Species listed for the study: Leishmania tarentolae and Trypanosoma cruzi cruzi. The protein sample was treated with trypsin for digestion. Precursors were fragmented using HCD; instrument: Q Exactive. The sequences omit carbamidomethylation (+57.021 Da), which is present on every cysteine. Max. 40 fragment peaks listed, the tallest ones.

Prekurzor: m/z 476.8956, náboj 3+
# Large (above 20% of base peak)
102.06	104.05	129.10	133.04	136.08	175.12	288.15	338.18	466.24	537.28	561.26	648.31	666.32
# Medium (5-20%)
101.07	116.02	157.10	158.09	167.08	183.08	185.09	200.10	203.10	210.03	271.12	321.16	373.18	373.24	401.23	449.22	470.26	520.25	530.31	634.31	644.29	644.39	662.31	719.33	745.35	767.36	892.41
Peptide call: MRLCTTEAQYR (firm, 99%)
PTMs: only the fixed ones
Theoretical neutral mass: 1427.6650 Da
Precursor mass error: +0.0 ppm
Share of listed intensity explained: 88%
Backbone bonds with an ion: 9 of 10
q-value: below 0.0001
Protein: Mitochondrial small ribosomal subunit Rsm22 (LtaPh_2403200, A0A640KIN5)
Residues the ladder does not order: M1-R2
What each peak is: 175.12 y1+, 338.18 y2+, 466.24 y3+, 537.28 y4+, 666.32 y5+, 767.36 y6+, 288.15 b2+, 401.23 b3+, 561.26 b4+, 662.31 b5+, 892.41 b7+, 158.09 y1-NH3+, 321.16 y2-NH3+, 449.22 y3-NH3+, 520.25 y4-NH3+, 648.31 y5-H2O+, 271.12 b2-NH3+, 644.29 b5-H2O+, 745.35 b6-H2O+, 373.18 b6-H2O++, 373.24 a3+, 634.31 a5+, 185.09 internal TT-H2O, 200.10 internal AQ, 203.10 internal TT, 101.07 immonium Q, 102.06 immonium E, 104.05 immonium M, 133.04 immonium C(cam), 136.08 immonium Y